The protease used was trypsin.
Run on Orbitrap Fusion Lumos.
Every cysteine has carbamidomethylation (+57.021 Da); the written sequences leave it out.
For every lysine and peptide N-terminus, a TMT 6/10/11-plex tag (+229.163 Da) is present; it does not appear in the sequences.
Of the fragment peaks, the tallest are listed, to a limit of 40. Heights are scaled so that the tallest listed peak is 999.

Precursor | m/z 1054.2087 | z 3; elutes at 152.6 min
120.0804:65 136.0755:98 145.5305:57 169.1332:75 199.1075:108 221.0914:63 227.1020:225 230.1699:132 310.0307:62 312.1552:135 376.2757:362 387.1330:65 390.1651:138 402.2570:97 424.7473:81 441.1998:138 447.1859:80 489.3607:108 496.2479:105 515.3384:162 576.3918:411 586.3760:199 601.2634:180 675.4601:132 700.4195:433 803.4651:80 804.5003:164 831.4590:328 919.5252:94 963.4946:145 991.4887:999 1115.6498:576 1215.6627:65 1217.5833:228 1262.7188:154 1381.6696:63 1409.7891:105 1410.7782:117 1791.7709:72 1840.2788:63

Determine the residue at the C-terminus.
Lysine, symbol K.

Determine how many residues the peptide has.
Peptide length = 25 residues.

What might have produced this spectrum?
ATIANMCPEYGATAAFFPVDEVSIK (confident)

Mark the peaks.
mz,ion
120.08,imm. F
136.08,imm. Y
199.11,internal-PE-CO
221.09,internal-YG
227.10,internal-PE
230.17,cleaved tag
312.16,internal-PVD
376.28,y1
387.13,internal-CPE
390.17,internal-PEY
402.26,b2
441.20,internal-PVDE
447.19,internal-PEYG
489.36,y2
515.34,b3
576.39,y3
586.38,b4
675.46,y4
700.42,b5
803.47,a6
804.50,y5
831.46,b6
919.53,y6
963.49,a7
991.49,b7
1115.65,y8
1217.58,b9
1262.72,y9
1409.79,y10

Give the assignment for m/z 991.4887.
m/z: 991.4887 | Ion: b7 | Description: the first 7 residues (ATIANMC), charge 1+

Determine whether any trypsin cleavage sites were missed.
No, none.